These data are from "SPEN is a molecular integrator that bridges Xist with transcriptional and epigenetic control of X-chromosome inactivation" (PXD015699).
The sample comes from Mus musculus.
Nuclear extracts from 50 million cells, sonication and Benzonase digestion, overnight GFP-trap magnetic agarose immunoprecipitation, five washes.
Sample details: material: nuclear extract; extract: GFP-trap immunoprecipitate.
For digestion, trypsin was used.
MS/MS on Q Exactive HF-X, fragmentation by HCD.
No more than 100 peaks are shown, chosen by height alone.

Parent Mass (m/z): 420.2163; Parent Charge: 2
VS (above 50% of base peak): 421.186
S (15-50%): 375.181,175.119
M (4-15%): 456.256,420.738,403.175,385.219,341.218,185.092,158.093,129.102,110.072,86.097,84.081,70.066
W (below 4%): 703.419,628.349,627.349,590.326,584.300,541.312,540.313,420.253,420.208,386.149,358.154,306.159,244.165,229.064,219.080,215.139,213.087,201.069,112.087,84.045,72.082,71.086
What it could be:
* DPSAQPPK | secure, 98%
Mods: none | Formula: C36H58N10O13 | Calculated monoisotopic mass: 838.4185 Da | Precursor mass error: -0.5 ppm | Backbone bonds with an ion: 4 of 7 | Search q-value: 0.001 | Precursor neutral mass: 838.418 Da | Stretches of unproven order: D1-P2, A4-Q5, P7-K8
Annotated peaks: 70.07 immonium P, 84.05 immonium Q-NH3, 84.08 immonium K-NH3, 129.10 y1-H2O, 185.09 a2, 213.09 b2, 244.17 y2, 341.22 y3, 540.31 y5, 627.35 y6, 628.35 y6 isotope